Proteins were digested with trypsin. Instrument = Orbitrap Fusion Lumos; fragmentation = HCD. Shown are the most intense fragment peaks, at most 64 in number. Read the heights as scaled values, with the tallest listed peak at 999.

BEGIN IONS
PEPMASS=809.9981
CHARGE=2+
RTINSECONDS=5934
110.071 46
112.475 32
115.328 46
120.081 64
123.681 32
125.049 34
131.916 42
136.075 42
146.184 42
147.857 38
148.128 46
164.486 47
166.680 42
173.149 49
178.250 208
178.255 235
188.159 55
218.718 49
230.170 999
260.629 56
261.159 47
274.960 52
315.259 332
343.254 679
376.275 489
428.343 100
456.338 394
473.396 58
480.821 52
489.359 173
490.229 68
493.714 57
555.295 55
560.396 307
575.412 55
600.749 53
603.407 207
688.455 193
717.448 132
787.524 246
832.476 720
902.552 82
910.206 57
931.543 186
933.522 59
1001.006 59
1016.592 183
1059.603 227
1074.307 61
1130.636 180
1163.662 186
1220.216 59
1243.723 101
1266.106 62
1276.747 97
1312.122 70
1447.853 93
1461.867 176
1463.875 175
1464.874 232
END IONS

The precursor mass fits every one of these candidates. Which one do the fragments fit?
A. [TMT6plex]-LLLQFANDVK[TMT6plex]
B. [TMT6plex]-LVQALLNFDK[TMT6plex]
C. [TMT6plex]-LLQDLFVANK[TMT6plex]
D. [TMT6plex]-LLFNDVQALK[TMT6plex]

Result: D, [TMT6plex]-LLFNDVQALK[TMT6plex]. The counts of b and y ions that match are 6 for A, 4 for B, 6 for C and 18 for D.

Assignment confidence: 0.99
Interpreted peaks: imm F at 120.081, whole tag at 230.170, internal LF at 261.159, a1 at 315.259, b1 at 343.254, y1 at 376.275, a2 at 428.343, b2 at 456.338, y2 at 489.359, internal LFND at 490.229, y3 at 560.396, a3 at 575.412, b3 at 603.407, y4 at 688.455, b4 at 717.448, y5 at 787.524, b5 at 832.476, y6 at 902.552, b6 at 931.543, y7 at 1016.592, b7 at 1059.603, b8 at 1130.636, y8 at 1163.662, b9 at 1243.723, y9 at 1276.747